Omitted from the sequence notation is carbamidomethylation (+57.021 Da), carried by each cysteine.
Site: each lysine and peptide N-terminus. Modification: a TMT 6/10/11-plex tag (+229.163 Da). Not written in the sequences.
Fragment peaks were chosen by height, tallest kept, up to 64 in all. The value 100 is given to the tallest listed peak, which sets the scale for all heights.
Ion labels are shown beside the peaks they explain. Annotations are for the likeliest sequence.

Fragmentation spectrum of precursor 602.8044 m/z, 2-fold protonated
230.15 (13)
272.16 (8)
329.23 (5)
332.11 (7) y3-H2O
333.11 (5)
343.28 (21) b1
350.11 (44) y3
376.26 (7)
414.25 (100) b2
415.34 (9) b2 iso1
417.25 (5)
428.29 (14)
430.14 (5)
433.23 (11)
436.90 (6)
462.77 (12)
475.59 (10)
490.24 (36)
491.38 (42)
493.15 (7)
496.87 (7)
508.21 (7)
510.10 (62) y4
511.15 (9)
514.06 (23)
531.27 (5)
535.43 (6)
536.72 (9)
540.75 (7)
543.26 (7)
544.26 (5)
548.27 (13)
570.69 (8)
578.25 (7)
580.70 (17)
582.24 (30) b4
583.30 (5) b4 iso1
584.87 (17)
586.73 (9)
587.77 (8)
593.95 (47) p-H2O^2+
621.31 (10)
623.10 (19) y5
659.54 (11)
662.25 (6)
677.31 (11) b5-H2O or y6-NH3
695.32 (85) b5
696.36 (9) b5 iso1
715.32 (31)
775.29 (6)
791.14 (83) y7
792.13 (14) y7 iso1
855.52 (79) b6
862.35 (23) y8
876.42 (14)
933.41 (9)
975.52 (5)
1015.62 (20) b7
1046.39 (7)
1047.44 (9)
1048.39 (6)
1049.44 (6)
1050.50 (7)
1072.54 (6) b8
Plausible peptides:
  IAPALCCGN (toss-up)
  LAPALCCGN (long shot)
These differ only by I and L, which have the same mass.
Neutral mass: 1203.594 Da

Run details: The biological material was derived from Homo sapiens. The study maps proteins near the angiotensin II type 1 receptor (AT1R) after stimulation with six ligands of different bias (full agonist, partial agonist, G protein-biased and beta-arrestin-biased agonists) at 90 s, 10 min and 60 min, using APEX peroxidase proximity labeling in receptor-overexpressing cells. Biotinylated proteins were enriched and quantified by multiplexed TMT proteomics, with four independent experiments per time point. Experimental condition: material: cells (streptavidin-enriched proximity-labeled proteins); genotype: doxycycline-inducible AT1R-APEX overexpression; extract: biotin-streptavidin enrichment; method: TMT multiplexed labeling, Orbitrap. Enzyme: trypsin. Fragmentation method: CID. Fragment masses are of low resolution, good to about 0.5 m/z.